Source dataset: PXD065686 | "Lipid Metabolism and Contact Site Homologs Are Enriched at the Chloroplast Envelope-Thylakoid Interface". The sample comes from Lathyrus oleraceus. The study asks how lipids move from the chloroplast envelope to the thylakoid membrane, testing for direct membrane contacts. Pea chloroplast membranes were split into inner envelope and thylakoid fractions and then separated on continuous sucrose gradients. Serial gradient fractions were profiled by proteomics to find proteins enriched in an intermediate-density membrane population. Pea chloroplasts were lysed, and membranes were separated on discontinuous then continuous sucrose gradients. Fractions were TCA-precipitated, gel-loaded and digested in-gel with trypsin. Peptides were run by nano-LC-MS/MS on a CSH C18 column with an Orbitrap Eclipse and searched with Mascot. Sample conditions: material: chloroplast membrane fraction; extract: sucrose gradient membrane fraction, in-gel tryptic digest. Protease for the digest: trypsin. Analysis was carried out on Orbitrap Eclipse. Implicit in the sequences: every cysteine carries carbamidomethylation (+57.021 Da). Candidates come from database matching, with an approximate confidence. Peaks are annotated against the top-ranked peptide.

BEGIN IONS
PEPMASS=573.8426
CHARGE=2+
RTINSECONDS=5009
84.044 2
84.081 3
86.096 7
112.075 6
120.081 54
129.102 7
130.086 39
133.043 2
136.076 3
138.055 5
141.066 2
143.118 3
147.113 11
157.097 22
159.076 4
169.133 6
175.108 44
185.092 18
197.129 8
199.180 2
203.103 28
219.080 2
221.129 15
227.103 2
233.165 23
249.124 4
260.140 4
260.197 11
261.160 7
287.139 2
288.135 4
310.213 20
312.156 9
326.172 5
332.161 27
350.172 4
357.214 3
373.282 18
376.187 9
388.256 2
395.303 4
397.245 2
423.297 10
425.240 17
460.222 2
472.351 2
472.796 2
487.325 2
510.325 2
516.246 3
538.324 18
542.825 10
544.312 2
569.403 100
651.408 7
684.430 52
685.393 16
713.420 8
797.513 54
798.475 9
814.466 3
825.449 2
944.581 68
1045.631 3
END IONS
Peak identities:
mz,ion
147.113,y1
260.197,y2
373.282,y3
472.351,y4
569.403,y5
684.430,y6
797.513,y7
944.581,y8
472.796,y8 2+
1045.631,y9
203.103,b2
350.172,b3
129.102,y1-H2O
130.086,y1-NH3
185.092,b2-H2O
332.161,b3-H2O
175.108,a2
169.133,internal PV-CO
197.129,internal PV
221.129,internal TF-CO
233.165,internal FL-CO
249.124,internal TF
261.160,internal FL
310.213,internal PVL
312.156,internal DPV
326.172,internal LDP
376.187,internal FLD
423.297,internal PVLI
425.240,internal LDPV
84.081,Imm-K-NH3
86.096,Imm-L/I
120.081,Imm-F
Possible sequences: {"TTFLDPVLIK": "99%"}
Modified residues: none | Monoisotopic mass: 1145.6696 Da | Observed mass: 1145.671 Da | Order taken from the database: none